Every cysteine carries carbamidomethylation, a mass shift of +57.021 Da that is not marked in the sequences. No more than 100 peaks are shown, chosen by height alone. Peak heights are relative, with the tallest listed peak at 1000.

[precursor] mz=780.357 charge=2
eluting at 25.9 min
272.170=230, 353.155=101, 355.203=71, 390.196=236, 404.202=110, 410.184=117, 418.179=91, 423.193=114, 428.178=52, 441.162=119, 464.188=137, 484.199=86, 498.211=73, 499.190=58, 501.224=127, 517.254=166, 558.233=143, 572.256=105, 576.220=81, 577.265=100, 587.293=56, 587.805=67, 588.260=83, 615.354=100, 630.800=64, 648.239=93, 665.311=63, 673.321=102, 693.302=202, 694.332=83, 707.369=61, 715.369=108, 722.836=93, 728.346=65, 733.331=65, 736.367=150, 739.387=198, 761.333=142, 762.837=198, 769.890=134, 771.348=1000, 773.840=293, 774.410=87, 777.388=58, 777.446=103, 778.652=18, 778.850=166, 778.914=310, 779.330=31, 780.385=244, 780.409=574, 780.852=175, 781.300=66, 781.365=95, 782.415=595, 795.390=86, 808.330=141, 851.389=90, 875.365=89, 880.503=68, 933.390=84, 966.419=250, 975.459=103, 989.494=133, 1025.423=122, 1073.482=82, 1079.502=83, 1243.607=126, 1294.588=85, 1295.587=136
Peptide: QHSQLDDFAQNEK
Confidence in the match: 0.99
Could also be: none
Elemental formula: C65H98N20O25
Calculated mass: 1558.7012 Da
Backbone bonds with an ion: 7 of 12
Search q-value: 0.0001
Neutral mass: 1558.699 Da
Residues whose order the peaks leave open: Q1-H2, F8-Q10, N11-K13
Labelled peaks: 353.155 -> b_3; 390.196 -> y_3; 464.188 -> b_4-NH3; 501.224 -> y_4-NH3; 572.256 -> y_5-NH3; 577.265 -> b_5-NH3; 736.367 -> y_6; 771.348 -> precursor-H2O(2+); 851.389 -> y_7; 966.419 -> y_8; 1025.423 -> b_9-NH3; 1079.502 -> y_9; 1294.588 -> y_11

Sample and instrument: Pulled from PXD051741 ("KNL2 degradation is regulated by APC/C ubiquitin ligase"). The biological material was derived from Arabidopsis thaliana. The protein sample was treated with trypsin for digestion. Source instrument: maXis.